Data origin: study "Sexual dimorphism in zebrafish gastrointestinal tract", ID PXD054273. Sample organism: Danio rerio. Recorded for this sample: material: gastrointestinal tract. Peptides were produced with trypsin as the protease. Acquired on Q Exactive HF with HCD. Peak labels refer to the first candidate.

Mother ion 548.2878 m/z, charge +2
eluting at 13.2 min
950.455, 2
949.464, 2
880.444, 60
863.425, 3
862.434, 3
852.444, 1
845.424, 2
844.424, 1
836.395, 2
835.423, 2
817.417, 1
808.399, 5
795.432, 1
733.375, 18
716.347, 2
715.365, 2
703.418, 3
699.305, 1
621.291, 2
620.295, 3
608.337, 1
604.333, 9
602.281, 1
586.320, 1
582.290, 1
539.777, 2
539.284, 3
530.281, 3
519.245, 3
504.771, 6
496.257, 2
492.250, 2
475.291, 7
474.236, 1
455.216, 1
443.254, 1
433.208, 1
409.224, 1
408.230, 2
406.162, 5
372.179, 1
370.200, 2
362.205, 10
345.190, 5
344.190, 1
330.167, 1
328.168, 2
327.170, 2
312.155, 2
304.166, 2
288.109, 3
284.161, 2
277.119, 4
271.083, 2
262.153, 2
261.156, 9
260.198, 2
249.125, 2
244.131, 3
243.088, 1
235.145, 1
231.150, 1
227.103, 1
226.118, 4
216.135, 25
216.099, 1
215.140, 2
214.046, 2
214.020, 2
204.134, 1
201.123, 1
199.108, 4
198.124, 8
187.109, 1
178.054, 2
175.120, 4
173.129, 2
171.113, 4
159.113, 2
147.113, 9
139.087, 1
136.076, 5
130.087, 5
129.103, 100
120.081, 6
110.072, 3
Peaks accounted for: y1 147.113; y2 261.156; y3 362.205; y4 475.291; y5 604.333; y6 733.375; y7 880.444; y8^2 504.771; b2 216.135; b4 492.250; b5 621.291; b7 835.423; b8 949.464; y1-H2O 129.103; y1-NH3 130.087; y2-NH3 244.131; y3-H2O 344.190; y5-H2O 586.320; y6-H2O 715.365; y7-H2O 862.434; y7-NH3 863.425; y8-NH3^2 496.257; b2-H2O 198.124; b2-NH3 199.108; b3-H2O 345.190; b4-H2O 474.236; b7-H2O 817.417; prec-H2O^2 539.284; prec-NH3^2 539.777; int(LT) 215.140; int(TN) 216.099; int(FE-CO) 249.125; int(FE) 277.119; int(EEL) 372.179; int(FEE) 406.162; int(FEEL) 519.245; immonium F 120.081
Assignment: SKFEELTNK
Reliability: very strong
Calculated monoisotopic mass: 1094.5608 Da | Precursor error: +0.2 ppm | Matched intensity: 78% | Backbone bonds with an ion: 8 of 8 | Protein: Poly [ADP-ribose] polymerase (parp3, Q7ZVB0) | Organism: Danio rerio | Observed mass: 1094.561 Da | Order not shown by the fragments: none